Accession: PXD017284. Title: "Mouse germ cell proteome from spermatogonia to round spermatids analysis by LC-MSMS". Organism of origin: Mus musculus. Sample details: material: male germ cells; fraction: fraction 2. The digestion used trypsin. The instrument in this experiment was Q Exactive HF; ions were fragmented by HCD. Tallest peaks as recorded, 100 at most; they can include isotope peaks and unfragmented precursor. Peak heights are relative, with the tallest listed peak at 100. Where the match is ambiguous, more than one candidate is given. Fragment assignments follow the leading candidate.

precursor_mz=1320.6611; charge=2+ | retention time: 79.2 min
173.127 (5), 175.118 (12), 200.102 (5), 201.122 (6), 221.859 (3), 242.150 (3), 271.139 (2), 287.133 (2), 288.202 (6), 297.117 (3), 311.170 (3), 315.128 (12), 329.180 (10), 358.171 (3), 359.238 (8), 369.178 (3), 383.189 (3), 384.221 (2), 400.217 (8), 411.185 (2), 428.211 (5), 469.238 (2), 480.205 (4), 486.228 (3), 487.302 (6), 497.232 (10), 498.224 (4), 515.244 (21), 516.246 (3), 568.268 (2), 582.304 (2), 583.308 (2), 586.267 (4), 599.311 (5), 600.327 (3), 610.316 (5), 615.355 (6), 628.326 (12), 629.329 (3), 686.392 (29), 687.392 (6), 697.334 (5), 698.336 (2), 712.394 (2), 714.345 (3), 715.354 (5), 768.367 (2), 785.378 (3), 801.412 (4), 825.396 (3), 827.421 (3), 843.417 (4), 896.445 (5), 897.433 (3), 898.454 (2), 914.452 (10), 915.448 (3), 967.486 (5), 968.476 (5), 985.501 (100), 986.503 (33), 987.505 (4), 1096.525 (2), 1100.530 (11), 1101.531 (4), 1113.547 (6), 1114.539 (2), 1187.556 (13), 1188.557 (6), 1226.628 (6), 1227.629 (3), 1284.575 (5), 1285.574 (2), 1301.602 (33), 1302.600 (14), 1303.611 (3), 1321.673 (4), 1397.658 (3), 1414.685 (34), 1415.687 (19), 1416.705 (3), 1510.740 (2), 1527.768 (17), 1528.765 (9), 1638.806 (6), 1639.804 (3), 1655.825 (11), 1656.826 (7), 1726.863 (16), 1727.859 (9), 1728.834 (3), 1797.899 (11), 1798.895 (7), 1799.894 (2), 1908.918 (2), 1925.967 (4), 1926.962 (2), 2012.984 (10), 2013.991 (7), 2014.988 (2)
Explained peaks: 175.118: y(1) +R, 288.202: y(2) +L, 359.238: y(3) +A, 615.355: y(5) +QQ, 686.392: y(6) +A, 801.412: y(7) +D, 1100.530: y(10) +DPS, 1187.556: y(11) +S, 1301.602: y(12) +N, 1414.685: y(13) +I, 1527.768: y(14) +I, 1726.863: y(16) +AQ, 1797.899: y(17) +A, 1925.967: y(18) +Q, 2012.984: y(19) +S, 201.122: b(2) +SL, 329.180: b(3) +Q, 400.217: b(4) +A, 515.244: b(5) +D, 628.326: b(6) +I, 715.354: b(7) +S, 843.417: b(8) +Q, 914.452: b(9) +A, 1113.547: b(11) +AQ, 1226.628: b(12) +I, 1655.825: b(16), 1284.575: y(12)-17, 1397.658: y(13)-17, 1510.740: y(14)-17, 1908.918: y(18)-17, 311.170: b(3)-18, 383.189: b(4)-17, 497.232: b(5)-18, 610.316: b(6)-18, 896.445: b(9)-18, 897.433: b(9)-17, 967.486: b(10)-18, 1096.525: b(11)-17, 173.127: a(2), 200.102: int. QA, 242.150: int. LQ, 271.139: int. QAA, 287.133: int. SQA, 315.128: int. QAD, 358.171: int. SQAA, 384.221: int. AAQI, 428.211: int. LQAD, 516.246: b(5) iso1, 629.329: b(6) iso1, 687.392: y(6) iso1, 915.448: b(9) iso1, 1101.531: y(10) iso1, 1188.557: y(11) iso1, 1227.629: b(12) iso1, 1285.574: y(12)-17 iso1, 1302.600: y(12) iso1, 1303.611: y(12) iso2, 1415.687: y(13) iso1, 1528.765: y(14) iso1, 1656.826: b(16) iso1, 1727.859: y(16) iso1, 1798.895: y(17) iso1, 1799.894: y(17) iso2, 1926.962: y(18) iso1, 2013.991: y(19) iso1, 2014.988: y(19) iso2
Proposed sequence: SLQADISQAAQIINSDPSDAQQALR
Confidence: secure, 99%
Molecular formula: C109H182N34O42 | Intensity explained: 68% | Bonds covered: 20 of 24 | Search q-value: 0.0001 | Protein: Lamina-associated polypeptide 2, isoforms alpha/zeta (Tmpo, Q61033) | Protein positions: 591-615 | Residues whose order the peaks leave open: S1-L2, A10-Q11, P17-S18